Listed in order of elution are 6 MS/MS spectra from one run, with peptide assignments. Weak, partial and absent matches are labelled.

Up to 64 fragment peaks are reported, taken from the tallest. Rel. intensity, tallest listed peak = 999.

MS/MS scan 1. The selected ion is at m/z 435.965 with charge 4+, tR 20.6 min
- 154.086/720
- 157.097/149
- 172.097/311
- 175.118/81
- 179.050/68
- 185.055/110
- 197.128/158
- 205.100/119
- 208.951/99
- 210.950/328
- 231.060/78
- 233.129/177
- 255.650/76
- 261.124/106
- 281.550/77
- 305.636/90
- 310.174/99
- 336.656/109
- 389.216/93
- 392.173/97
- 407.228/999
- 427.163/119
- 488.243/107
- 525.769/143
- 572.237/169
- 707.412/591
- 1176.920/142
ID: DDRQGTQTMTAKPYK as its M+1 isotope (90%)
Mods: none; Formula: C72H118N22O26S; Bond coverage: 5 of 14; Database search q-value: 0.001
Peak annotations:
  231.060 b2+
  233.129 internal PY-CO
  261.124 internal PY
  310.174 y2+
  389.216 y3-H2O+
  392.173 b7-H2O++
  407.228 y3+
  525.769 y9-NH3++
  572.237 b5+
  707.412 y6+

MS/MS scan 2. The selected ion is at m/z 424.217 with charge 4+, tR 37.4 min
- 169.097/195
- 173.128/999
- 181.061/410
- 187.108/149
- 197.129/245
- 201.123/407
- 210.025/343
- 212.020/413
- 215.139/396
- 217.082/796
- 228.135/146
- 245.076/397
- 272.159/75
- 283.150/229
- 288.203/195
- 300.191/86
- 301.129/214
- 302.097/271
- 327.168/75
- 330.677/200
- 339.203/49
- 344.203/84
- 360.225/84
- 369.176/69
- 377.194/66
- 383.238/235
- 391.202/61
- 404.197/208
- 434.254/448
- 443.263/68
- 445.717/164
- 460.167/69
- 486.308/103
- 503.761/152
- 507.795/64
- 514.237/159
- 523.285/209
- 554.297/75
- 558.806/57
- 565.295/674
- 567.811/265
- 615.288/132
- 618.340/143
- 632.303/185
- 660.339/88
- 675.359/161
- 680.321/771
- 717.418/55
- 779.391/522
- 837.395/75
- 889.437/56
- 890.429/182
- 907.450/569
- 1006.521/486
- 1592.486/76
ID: VDENTKVQVDMMKR as its M+1 isotope (99%)
Mods: none; Formula: C69H121N21O24S2; Bond coverage: 9 of 13; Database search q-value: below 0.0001
Peak annotations:
  187.108 a2+
  283.150 y4++
  434.254 y3+
  443.263 internal NTKV
  445.717 y7-NH3++
  460.167 internal DENT
  503.761 y8++
  558.806 y9-H2O++
  565.295 y4+
  567.811 y9++
  618.340 y10++
  675.359 y11++
  680.321 y5+
  779.391 y6+
  889.437 y7-H2O+
  890.429 y7-NH3+
  907.450 y7+
  1006.521 y8+

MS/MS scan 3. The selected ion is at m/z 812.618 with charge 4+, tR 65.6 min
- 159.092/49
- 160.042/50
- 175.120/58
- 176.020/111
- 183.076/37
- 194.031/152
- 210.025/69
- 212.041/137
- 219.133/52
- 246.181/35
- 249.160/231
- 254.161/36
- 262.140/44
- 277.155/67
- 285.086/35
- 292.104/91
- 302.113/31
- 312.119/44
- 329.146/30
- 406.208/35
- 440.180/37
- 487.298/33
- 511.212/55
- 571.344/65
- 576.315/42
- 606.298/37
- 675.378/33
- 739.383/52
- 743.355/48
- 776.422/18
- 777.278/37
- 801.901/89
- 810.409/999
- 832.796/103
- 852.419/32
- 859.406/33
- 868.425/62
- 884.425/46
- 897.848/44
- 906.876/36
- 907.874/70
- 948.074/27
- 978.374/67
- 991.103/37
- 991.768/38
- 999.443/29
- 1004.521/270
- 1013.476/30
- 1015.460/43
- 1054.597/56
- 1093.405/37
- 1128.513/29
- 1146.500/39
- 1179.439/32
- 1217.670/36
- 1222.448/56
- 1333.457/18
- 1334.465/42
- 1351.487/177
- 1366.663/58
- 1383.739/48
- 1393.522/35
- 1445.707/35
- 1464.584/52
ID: YLEENYC[Carbamidomethyl]RNPDGDPRPWC[Carbamidomethyl]FTTSPSKR as its M+2 isotope (45%); or YLEEDYC[Carbamidomethyl]RNPDGDPRPWC[Carbamidomethyl]FTTSPSKR as its M+1 isotope (25%); or YLEEN[Deamidated]YC[Carbamidomethyl]RNPDGDPRPWC[Carbamidomethyl]FTTSPSKR as its M+1 isotope (10%); or YLEENYC[Carbamidomethyl]RN[Deamidated]PDGDPRPWC[Carbamidomethyl]FTTSPSKR as its M+1 isotope (10%)
Peak annotations (best match):
  159.092 immonium W
  175.120 y1+
  249.160 a2+
  277.155 b2+
  487.298 y4+
  675.378 y6+
  776.422 y7+
  801.901 y13-NH3++
  810.409 y13++
  859.406 y14-NH3++
  1366.663 y11+

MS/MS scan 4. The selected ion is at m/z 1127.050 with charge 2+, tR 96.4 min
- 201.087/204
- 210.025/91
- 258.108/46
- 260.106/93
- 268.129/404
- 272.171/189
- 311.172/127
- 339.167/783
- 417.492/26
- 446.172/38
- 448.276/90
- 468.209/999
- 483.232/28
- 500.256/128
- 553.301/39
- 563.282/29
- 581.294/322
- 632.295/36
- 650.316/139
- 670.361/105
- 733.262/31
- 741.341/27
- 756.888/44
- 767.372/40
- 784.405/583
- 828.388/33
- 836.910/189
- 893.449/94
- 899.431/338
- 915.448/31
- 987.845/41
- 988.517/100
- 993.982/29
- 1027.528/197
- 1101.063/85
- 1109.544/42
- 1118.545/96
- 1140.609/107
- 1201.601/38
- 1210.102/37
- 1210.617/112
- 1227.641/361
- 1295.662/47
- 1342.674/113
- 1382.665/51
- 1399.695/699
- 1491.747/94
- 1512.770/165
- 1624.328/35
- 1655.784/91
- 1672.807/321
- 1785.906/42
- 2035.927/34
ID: LN[Ammonia-loss]GAEIC[Carbamidomethyl]IGDSLKDNGINNPR (70%); or something else (30%)
Peak annotations:
  201.087 internal AE
  258.108 internal GAE
  268.129 b3+
  272.171 y2+
  311.172 a4+
  339.167 b4+
  446.172 internal C[Carbamidomethyl]IGD
  468.209 b5+
  483.232 y4-NH3+
  500.256 y4+
  553.301 a6+
  563.282 b6-H2O+
  581.294 b6+
  670.361 y6+
  756.888 y14++
  767.372 y7-NH3+
  784.405 y7+
  828.388 y15-NH3++
  836.910 y15++
  893.449 y16++
  899.431 y8+
  1027.528 y9+
  1118.545 parent-NH3++
  1140.609 y10+
  1210.617 y11-NH3+
  1227.641 y11+
  1342.674 y12+
  1382.665 y13-NH3+
  1399.695 y13+
  1512.770 y14+
  1655.784 y15-NH3+
  1672.807 y15+
  1785.906 y16+

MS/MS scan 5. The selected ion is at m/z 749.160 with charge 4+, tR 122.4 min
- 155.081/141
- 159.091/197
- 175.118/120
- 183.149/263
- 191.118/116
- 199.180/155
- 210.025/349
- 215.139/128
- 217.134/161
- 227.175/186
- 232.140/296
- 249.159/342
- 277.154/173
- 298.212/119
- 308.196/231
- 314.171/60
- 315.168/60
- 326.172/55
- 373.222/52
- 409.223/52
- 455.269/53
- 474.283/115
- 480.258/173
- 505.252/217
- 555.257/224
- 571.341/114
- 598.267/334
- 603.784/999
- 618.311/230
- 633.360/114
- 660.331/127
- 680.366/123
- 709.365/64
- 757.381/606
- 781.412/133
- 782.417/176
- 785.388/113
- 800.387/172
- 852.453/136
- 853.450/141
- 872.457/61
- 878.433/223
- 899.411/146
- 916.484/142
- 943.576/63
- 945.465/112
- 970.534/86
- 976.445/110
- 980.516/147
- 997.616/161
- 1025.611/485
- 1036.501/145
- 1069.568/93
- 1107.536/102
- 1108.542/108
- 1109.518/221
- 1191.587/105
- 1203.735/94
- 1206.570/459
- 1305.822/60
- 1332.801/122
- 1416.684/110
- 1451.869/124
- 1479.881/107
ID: LYITPRPLAPPLFPPLPPLWDHNDGR as its M+1 isotope (90%)
Mods: none; Formula: C144H214N36O34; Bond coverage: 11 of 25; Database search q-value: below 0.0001
Peak annotations:
  159.091 immonium W
  175.118 y1+
  215.139 internal IT
  232.140 y2+
  249.159 a2+
  277.154 b2+
  308.196 internal PPL
  505.252 y13+++
  555.257 y9++
  598.267 y5+
  603.784 y10++
  660.331 y11++
  757.381 y13++
  997.616 a9+
  1025.611 b9+
  1109.518 y9+
  1206.570 y10+
  1332.801 b12+
  1416.684 y12+
  1451.869 a13+
  1479.881 b13+

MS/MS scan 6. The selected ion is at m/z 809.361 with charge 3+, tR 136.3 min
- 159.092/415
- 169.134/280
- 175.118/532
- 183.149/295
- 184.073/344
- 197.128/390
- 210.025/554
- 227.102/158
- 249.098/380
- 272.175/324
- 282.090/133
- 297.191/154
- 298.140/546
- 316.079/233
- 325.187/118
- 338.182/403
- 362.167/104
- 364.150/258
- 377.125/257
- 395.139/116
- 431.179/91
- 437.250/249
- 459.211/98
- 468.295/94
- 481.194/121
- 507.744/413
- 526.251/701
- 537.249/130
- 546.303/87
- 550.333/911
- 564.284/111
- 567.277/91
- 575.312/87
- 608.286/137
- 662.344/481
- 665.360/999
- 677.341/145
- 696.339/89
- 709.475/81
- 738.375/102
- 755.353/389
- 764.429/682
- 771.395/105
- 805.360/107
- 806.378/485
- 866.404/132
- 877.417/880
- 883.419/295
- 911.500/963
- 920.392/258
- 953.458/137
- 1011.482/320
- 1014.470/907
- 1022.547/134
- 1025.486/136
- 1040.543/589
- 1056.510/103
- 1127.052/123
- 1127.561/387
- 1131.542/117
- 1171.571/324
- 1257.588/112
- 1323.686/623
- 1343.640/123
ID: C[Carbamidomethyl]SFPEALDYGDMEFVDIVYR (99%)
Mods: carbamidomethylation on C1; Formula: C109H156N24O35S2; Bond coverage: 13 of 19; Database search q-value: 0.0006
Peak annotations:
  175.118 y1+
  298.140 internal PEA
  338.182 y2+
  377.125 b3-H2O+
  395.139 b3+
  437.250 y3+
  526.251 internal PEALD
  550.333 y4+
  665.360 y5+
  764.429 y6+
  805.360 b7+
  911.500 y7+
  920.392 b8+
  1022.547 y8-H2O+
  1040.543 y8+
  1171.571 y9+
  1343.640 y11+

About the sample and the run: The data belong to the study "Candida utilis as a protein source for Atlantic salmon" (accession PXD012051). Sample from Salmo salar. Sample details: material: blood plasma. Protease: trypsin. Instrument | Q Exactive.